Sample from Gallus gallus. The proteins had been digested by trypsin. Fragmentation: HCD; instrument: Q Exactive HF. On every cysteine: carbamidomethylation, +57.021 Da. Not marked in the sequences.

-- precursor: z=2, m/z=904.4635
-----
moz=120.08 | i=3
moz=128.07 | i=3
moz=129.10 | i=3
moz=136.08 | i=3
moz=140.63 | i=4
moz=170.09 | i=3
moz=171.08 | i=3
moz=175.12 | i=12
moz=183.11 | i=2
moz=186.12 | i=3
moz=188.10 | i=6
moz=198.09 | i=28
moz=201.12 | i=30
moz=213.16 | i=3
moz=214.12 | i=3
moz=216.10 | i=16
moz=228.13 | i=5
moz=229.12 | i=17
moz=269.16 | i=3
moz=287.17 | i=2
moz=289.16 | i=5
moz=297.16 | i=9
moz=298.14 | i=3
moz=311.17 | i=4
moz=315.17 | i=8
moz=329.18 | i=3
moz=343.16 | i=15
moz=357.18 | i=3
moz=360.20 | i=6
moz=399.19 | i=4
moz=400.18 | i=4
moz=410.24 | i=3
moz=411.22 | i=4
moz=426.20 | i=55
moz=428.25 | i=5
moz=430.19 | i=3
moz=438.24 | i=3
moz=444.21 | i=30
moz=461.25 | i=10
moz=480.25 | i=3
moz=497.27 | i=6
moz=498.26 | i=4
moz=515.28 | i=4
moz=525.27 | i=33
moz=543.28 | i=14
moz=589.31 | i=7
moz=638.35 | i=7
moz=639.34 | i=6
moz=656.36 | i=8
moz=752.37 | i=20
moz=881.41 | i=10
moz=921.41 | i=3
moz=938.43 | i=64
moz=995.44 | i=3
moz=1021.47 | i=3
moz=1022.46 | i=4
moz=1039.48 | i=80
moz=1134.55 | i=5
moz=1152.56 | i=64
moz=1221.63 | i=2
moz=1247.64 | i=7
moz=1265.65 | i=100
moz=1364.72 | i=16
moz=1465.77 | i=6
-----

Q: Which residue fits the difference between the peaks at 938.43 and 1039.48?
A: Spacing 101.05 -> threonine (T), residue mass 101.05.

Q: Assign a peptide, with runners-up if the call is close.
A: DINTVLLTGEYQTANR - 0.99

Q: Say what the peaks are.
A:
m/z 1265.65: y11
m/z 1039.48: y9
m/z 1152.56: y10
m/z 938.43: y8
m/z 426.20: b4-H2O
m/z 525.27: b5-H2O
m/z 444.21: b4
m/z 201.12: a2
m/z 198.09: NT-H2O internal
m/z 752.37: y6
m/z 229.12: b2
m/z 216.10: NT internal
m/z 1364.72: y12
m/z 343.16: b3
m/z 543.28: b5
m/z 175.12: y1
m/z 881.41: y7
m/z 461.25: y4
m/z 315.17: a3
m/z 656.36: b6
m/z 638.35: b6-H2O
m/z 589.31: y5
m/z 1247.64: y11-H2O
m/z 360.20: y3
m/z 188.10: NT-CO internal
m/z 1465.77: y13
m/z 639.34: b6-NH3
m/z 428.25: INTV internal
m/z 289.16: y2
m/z 1134.55: y10-H2O
m/z 228.13: IN internal
m/z 1022.46: y9-NH3
m/z 515.28: a5
m/z 311.17: INT-H2O internal
m/z 136.08: Y immonium
m/z 1021.47: y9-H2O
m/z 921.41: y8-NH3
m/z 329.18: INT internal
m/z 213.16: VL internal

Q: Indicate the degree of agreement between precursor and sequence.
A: The mass error is +0.7 ppm, as the calculated m/z is 904.4629.

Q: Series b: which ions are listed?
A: b2, b3, b4, b5 and b6.

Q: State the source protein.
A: alpha-glucosidase (SI, A0A8V0X7U5), residues 124 to 139.